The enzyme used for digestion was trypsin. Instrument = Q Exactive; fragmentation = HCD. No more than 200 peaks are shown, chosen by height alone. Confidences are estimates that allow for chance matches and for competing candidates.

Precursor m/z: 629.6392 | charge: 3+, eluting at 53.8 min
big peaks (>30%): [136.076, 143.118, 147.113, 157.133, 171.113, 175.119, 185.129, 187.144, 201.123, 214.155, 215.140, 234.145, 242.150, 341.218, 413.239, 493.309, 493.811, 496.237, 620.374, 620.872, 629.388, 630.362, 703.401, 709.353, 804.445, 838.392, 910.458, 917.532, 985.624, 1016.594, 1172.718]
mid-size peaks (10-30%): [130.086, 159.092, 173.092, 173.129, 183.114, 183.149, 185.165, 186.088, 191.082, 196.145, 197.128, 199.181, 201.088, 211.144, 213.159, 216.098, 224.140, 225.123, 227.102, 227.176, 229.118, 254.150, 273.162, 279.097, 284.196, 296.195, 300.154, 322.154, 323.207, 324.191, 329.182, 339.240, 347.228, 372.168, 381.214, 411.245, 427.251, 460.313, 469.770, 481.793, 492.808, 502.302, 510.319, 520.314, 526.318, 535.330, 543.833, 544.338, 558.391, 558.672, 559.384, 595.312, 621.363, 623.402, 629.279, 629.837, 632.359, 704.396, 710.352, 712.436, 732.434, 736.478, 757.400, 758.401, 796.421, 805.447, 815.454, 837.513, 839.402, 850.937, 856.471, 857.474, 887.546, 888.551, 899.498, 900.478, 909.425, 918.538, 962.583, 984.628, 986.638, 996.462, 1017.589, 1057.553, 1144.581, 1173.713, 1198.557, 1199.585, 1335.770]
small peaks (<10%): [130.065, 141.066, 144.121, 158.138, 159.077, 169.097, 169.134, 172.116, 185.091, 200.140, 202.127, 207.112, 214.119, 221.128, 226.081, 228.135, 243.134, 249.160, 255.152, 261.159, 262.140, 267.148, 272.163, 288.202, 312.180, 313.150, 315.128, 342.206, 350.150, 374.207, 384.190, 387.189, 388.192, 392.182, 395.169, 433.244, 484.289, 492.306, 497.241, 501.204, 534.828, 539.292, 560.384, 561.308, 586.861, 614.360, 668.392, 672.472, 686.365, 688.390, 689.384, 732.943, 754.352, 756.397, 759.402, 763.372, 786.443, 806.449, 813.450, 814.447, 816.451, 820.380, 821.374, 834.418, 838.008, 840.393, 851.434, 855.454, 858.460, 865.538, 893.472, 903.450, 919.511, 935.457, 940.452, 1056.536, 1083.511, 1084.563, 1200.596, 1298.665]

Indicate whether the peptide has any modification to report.
The answer is no.

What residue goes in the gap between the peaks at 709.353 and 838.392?
The two peaks differ by 129.039; this matches glutamate (E), residue mass 129.043.

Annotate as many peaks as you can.
136.076 (Imm-Y), 157.133 (a2), 234.145 (y2), 185.129 (b2), 413.239 (b4), 147.113 (y1), 709.353 (y6), 838.392 (y7), 496.237 (y4), 526.318 (b5), 909.425 (y8), 381.214 (y3), 130.086 (y1-NH3), 595.312 (y5), 839.402 (y7+i), 300.154 (int AVE), 996.462 (y9), 284.196 (b3), 710.352 (y6+i), 820.380 (y7-H2O), 392.182 (int IYD), 158.138 (a2+i), 497.241 (y4+i), 689.384 (b6), 315.128 (int AEN)

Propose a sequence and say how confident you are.
IAVEIYDSSAENVDFSK - secure, 99%

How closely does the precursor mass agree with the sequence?
The theoretical value, m/z 629.6388, yields a relative error of +0.7 ppm.

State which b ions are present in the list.
b2, b3, b4, b5 and b6.

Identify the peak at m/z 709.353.
The signal at m/z 709.353 is annotated y6: the last 6 residues (NVDFSK), charge 1+.

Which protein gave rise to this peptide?
Serpin domain-containing protein (PSYICH_LOCUS9329, A0A9P0GCA1), residues 130 to 146.